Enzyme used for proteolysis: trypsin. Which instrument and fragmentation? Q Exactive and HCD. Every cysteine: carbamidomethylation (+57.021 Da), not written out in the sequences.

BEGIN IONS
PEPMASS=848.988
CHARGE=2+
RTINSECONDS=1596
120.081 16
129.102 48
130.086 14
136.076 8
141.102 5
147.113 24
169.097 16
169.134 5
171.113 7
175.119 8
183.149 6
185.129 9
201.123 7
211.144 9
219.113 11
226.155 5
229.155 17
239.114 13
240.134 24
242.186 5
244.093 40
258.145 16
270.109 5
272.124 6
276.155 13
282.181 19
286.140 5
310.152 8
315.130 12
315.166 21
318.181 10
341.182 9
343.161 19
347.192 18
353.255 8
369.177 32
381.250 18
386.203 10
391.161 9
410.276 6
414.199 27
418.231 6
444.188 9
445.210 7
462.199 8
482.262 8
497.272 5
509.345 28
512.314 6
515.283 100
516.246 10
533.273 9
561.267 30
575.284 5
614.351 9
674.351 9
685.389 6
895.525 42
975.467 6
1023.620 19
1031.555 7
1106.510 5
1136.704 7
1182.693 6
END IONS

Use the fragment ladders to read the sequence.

With m/z 848.988 and charge 2+, the precursor has a neutral mass of 1695.961 Da.

The y ions, taken from the C-terminus, build up from water plus a proton (19.018):
y1 147.113: +128.095 = K
y2 276.155: +129.042 = E
y3 347.192: +71.037 = A
y4 418.231: +71.039 = A
y5 515.283: +97.052 = P
y6 614.351: +99.068 = V
y7 685.389: +71.038 = A
y9 895.525: +210.136 = a gap that may be L/I + P (this step gives no order)
y10 1023.620: +128.095 = K
y11 1136.704: +113.084 = L/I
Between the last y ion and the whole peptide (MH+): 560.26 = residues not identified by this step

The b ladder begins at 1.007 (a proton) and is read from the N-terminus:
b 244.093: +243.086 = a gap that may be D + Q, or E + N, or G + W (this step gives no order)
b 343.161: +99.068 = V
b 414.199: +71.038 = A
b 561.267: +147.068 = F
b 674.351: +113.084 = L/I
b 1182.693: +508.342 = residues not identified by this step

Reading, N- to C-terminus: {243.086}VAFLK{210.136}AVPAAEK (unresolved stretches are given as masses). L = Leu or Ile.

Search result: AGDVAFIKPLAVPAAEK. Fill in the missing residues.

The gap of 243.086 is AGD, calculated 243.086.
The gap of 210.136 is PL, calculated 210.137.
Its calculated mass is 1695.956 Da, and the precursor gives 1695.961.

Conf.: 99%
Interpreted peaks:
imm F 120.081
y1-18 129.102
y1-17 130.086
int(PA-28) 141.102
y1 147.113
int(PA) 169.097
int(VA) 171.113
int(PL-28) 183.149
int(LA) 185.129
int(PL) 211.144
int(AF) 219.113
int(KP) 226.155
int(PAA) 240.134
int(IK) 242.186
b3 244.093
y2-18 258.145
int(GDV) 272.124
y2 276.155
int(PLA) 282.181
int(DVA) 286.140
a4 315.166
int(VAF) 318.181
b4 343.161
y3 347.192
int(PAAE) 369.177
int(PLAV) 381.250
a5 386.203
int(KPLA) 410.276
b5 414.199
y4 418.231
y5-18 497.272
y10^2+ 512.314
y5 515.283
a6 533.273
b6 561.267
y6 614.351
b7 674.351
y7 685.389
y9 895.525
y10 1023.620
y11 1136.704
b12 1182.693